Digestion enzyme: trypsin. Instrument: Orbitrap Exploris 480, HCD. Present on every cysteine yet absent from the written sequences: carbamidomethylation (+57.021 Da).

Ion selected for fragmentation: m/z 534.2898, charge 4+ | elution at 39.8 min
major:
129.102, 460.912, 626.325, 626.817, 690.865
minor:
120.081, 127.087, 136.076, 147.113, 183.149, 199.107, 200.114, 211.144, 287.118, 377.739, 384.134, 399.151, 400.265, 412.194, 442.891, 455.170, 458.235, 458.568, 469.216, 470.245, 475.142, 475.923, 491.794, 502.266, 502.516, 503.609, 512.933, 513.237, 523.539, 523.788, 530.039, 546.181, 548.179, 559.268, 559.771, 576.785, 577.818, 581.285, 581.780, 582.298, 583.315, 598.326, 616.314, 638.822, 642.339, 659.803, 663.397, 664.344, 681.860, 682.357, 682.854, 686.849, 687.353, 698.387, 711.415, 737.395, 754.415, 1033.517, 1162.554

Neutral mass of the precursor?
It is 2133.130 Da, since (m/z − 1.00728) × 4 gives that value.

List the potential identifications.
{"[Carbamyl]-RPDTLKPEGDIDRPTRPK": 0.85, "other": 0.15}

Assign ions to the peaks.
147.113 is y(1), 400.265 is y(3), 377.739 is y(6)(2+), 491.794 is y(8)(2+), 577.818 is y(10)(2+), 642.339 is y(11)(2+), 690.865 is y(12)(2+), 460.912 is y(12)(3+), 503.609 is y(13)(3+), 200.114 is b(1), 412.194 is b(3), 513.237 is b(4), 626.325 is b(5), 754.415 is b(6), 576.785 is b(10)(2+), 512.933 is b(13)(3+), 129.102 is y(1)-H2O, 681.860 is y(12)-H2O(2+), 682.357 is y(12)-NH3(2+), 737.395 is b(6)-NH3, 530.039 is p-NH3(4+), 199.107 is PT internal, 399.151 is PEGD internal, 682.854 is y(12)-NH3(2+) iso1

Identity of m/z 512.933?
m/z 512.933: b(13)(3+), the first 13 residues (RPDTLKPEGDIDR), charge 3+.

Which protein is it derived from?
Titin isoform X1 (LOC113495447, A0A7E5VNR1), residues 3453 to 3470.

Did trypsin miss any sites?
None present.